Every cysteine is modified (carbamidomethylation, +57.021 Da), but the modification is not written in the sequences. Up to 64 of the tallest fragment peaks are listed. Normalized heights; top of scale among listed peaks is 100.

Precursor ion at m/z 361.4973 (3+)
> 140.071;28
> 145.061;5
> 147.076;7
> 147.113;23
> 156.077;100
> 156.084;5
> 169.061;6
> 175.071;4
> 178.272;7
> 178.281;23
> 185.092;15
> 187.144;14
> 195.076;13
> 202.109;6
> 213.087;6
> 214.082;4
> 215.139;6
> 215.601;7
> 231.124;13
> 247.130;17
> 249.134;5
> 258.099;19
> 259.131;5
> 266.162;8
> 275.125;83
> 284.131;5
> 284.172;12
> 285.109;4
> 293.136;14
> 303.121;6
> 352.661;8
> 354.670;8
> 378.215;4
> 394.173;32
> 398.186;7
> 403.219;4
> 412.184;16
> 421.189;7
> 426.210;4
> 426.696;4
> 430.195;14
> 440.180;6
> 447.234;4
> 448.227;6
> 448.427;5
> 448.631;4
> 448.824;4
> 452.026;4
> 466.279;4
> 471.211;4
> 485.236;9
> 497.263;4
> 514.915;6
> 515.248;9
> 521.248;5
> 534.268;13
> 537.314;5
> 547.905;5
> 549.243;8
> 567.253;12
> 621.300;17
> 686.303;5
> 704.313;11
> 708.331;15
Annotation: y1 147.113 | b2-H2O 213.087 | y2-H2O 266.162 | y2 284.172 | y6++ 354.670 | y7++ 398.186 | y8++ 426.696 | y3 447.234 | y4 534.268 | y5 621.300 | y6 708.331
Leading candidate: ETGSSSSYHK [probable]
Formula: C44H67N13O19
Calculated mass: 1081.4676 Da
Matched intensity: 16%
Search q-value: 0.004
Source protein: NK-tumor recognition protein (NKTR, P30414)
Taxon: Homo sapiens
Observed mass: 1081.470 Da
Stretches of unproven order: E1-T2

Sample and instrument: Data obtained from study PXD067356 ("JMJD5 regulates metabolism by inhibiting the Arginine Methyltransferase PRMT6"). The study covers Homo sapiens and Mus musculus. Conditions of this sample: genotype: JMJD5 catalytically dead mutant. The proteins underwent trypsin digestion. The mass spectrometer used was Orbitrap Fusion Lumos, with HCD as the fragmentation method.